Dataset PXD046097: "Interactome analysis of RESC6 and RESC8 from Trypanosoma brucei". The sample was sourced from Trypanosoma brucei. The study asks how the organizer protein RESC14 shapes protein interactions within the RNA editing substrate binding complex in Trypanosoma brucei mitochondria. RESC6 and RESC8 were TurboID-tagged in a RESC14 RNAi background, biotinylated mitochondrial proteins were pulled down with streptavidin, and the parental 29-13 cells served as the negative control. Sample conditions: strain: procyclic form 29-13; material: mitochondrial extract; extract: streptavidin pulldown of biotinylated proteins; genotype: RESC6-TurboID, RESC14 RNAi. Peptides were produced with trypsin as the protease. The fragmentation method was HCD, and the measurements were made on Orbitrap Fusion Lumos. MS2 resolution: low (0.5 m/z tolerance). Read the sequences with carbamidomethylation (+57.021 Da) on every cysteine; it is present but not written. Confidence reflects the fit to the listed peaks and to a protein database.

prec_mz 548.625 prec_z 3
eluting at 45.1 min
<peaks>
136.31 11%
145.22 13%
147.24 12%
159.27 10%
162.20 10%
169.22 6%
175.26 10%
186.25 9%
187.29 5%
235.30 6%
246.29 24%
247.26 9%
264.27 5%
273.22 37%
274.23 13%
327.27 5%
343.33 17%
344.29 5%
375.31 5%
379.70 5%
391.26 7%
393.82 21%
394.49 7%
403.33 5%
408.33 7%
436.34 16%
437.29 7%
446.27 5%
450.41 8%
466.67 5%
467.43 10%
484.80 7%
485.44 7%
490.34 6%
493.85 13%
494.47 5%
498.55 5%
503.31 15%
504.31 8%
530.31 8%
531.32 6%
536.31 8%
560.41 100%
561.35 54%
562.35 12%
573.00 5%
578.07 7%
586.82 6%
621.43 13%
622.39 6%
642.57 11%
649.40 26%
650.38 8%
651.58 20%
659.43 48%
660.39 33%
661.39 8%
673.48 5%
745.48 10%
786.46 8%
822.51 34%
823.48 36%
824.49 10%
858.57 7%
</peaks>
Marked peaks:
649.40 b5
246.29 y2
393.82 b6^2+
651.58 b10^2+
343.33 y3
621.43 a5
493.85 b8^2+
147.24 y1
136.31 imm(Y)
642.57 b10-H2O^2+
159.27 imm(W)
745.48 y6
536.31 b4
786.46 b6
650.38 b5 M+1
450.41 b7^2+
858.57 y7
586.82 b9^2+
498.55 y8^2+
Best match: RYESIHLSWEPVK 0.99
Theoretical neutral mass: 1642.8467 Da | Explained intensity: 27% | Bonds covered: 9 of 12 | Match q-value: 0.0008 | Protein match: Uncharacterized protein (Tb10.26.0630, Q389K6) | Residues: 410-422 | Order not shown by the fragments: R1-S4